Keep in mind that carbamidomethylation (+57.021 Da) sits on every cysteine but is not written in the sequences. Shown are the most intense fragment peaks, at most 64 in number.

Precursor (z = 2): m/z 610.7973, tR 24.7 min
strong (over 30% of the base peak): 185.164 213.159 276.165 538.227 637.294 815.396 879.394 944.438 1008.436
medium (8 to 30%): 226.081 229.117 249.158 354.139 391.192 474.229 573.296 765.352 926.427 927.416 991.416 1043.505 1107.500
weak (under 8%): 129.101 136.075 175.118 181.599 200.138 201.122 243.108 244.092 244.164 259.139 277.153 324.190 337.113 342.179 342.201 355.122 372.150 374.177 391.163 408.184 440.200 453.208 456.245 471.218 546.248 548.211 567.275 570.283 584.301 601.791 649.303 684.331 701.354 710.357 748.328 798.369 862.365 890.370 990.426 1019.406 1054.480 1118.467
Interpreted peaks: 175.118 y1, 276.165 y2, 391.192 y3, 538.227 y4, 637.294 y5, 765.352 y6, 879.394 y7, 440.200 y7++, 1008.436 y8, 1107.500 y9, 213.159 b2, 342.201 b3, 456.245 b4, 584.301 b5, 259.139 y2-NH3, 474.229 y4-CH4SO, 573.296 y5-CH4SO, 701.354 y6-CH4SO, 748.328 y6-NH3, 374.177 y6-H2O++, 815.396 y7-CH4SO, 862.365 y7-NH3, 944.438 y8-CH4SO, 990.426 y8-H2O, 991.416 y8-NH3, 1043.505 y9-CH4SO, 324.190 b3-H2O, 567.275 b5-NH3, 927.416 b8-H2O, 185.164 a2, 601.791 prec-H2O++, 201.122 internal VE-CO, 226.081 internal EN-H2O, 229.117 internal VE, 243.108 internal NQ, 244.092 internal EN, 354.139 internal ENQ-H2O, 372.150 internal ENQ, 471.218 internal VENQ
Possible peptides:
- IVENQVM(ox)DTR | 0.99
Modifications: oxidation on M7
Elemental formula: C49H85N15O19S
Error: -5.4 ppm
Share of listed intensity explained: 87%
Backbone bonds with an ion: 9 of 9
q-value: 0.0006
Protein match: Glutathione S-transferase Mu 1 (Gstm1, P10649)
Position in protein: 99-108
Taxon: Mus musculus
Neutral mass: 1219.580 Da
Specificity: one end was not made by the enzyme
Order taken from the database: none

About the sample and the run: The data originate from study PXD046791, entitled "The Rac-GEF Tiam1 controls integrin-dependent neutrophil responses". Sample source (organism): Mus musculus. The study asks how the Rac-GEF Tiam1 controls neutrophil adhesion, migration and effector responses. Proteins binding nucleotide-free GST-Rac1-G15A were pulled down from fMLP-stimulated wild type and Tiam1 knockout mouse neutrophils and identified by mass spectrometry. Conditions of this sample: material: neutrophils; treatment: fMLP; bait GST-Rac1-G15A; extract: GST-Rac1-G15A pull-down, high-pH reversed-phase fractions. The protease here was trypsin. The instrument was Orbitrap Fusion Lumos, and the fragmentation method was HCD.